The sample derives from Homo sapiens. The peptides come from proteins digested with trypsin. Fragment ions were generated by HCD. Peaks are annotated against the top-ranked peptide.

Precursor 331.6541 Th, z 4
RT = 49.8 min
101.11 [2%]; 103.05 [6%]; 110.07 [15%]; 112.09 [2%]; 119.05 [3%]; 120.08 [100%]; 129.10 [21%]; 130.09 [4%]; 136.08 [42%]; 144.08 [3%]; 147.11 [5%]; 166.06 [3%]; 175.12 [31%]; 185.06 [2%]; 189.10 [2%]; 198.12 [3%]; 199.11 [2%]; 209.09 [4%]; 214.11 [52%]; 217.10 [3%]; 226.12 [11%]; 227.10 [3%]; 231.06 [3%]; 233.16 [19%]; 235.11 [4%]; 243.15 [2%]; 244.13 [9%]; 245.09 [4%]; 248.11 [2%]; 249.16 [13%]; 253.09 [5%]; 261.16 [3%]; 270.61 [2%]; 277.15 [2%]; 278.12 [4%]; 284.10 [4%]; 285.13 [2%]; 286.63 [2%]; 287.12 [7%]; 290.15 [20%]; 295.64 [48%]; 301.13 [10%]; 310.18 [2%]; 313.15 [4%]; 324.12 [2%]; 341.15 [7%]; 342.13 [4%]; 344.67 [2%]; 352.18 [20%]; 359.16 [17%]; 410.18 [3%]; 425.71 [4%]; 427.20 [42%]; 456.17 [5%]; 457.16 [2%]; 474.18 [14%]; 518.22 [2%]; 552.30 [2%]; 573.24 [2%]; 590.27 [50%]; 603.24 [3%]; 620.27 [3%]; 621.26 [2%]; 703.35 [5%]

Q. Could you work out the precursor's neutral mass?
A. From (m/z − 1.00728) × 4 we get 1322.587 Da.

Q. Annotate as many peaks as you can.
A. 120.08 [Imm-F]; 214.11 [y3^2]; 590.27 [y4]; 295.64 [y4^2]; 427.20 [y3]; 136.08 [Imm-Y]; 175.12 [y1]; 352.18 [y5^2]; 290.15 [y2]; 233.16 [internal FI-28]; 359.16 [b3]; 110.07 [Imm-H]; 474.18 [b4]; 249.16 [internal IY-28]; 226.12 [b2-18]; 301.13 [internal YH]; 244.13 [b2]; 287.12 [y4-17^2]; 341.15 [b3-18]; 456.17 [b4-18]; 703.35 [y5]; 253.09 [internal HD]; 425.71 [y6^2]; 342.13 [b3-17]; 227.10 [b2-17]; 261.16 [internal FI]; 410.18 [y3-17]; 603.24 [b5-18]; 231.06 [internal DN(deam)]; 101.11 [a1]; 457.16 [b4-17]; 112.09 [Imm-R-17]; 573.24 [y4-17]; 621.26 [b5]; 277.15 [internal IY]; 286.63 [y4-18^2]

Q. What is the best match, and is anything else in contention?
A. KDN(deam)DFIYHDR, near certain

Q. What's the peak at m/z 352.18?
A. At m/z 352.18: y5^2, corresponding to the last 5 residues (IYHDR), charge 2+.

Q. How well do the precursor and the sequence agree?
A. Against the calculated m/z of 331.6546, the error is -1.4 ppm.

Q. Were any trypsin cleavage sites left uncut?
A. The number of missed sites is 1: after K1.

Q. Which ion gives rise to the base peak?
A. That peak, m/z 120.08, is Imm-F: the immonium ion of phenylalanine.